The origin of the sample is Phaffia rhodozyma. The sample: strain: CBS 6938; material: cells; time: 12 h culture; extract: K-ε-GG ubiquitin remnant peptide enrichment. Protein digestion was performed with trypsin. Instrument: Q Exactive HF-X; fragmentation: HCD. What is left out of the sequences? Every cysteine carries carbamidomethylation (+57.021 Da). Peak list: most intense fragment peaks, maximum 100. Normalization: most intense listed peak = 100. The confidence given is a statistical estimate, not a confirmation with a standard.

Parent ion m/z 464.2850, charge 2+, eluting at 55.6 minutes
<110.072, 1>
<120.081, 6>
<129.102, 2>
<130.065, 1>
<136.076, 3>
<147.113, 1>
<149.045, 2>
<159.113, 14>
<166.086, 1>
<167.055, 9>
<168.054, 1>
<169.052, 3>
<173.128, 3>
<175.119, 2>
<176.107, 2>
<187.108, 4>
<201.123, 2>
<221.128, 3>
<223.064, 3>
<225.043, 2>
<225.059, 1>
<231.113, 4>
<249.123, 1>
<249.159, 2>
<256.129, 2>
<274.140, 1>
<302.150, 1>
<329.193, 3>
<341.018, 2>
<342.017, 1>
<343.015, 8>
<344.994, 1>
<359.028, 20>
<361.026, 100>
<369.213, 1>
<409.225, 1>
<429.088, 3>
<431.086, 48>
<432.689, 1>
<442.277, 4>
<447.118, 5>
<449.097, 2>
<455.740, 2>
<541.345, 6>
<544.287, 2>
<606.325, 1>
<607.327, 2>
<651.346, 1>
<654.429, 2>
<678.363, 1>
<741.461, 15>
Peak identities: y1 = 175.119; y3 = 329.193; y4 = 442.277; y5 = 541.345; y6 = 654.429; y7 = 741.461; b2 = 187.108; b3 = 274.140; b3-H2O = 256.129; b4-H2O = 369.213; a2 = 159.113
Likeliest peptide: SVSIVLGPR
P(correct): 0.99
Modified residues: none | Molecular formula: C41H74N12O12 | Theoretical neutral mass: 926.5549 Da | Precursor mass error: +0.6 ppm | Backbone bonds with an ion: 6 of 8 | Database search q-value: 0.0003 | Source protein: Beta-lactamase-like (A0A0F7SEM7) | Location: 138-146 | Order taken from the database: S1-V2, G7-P8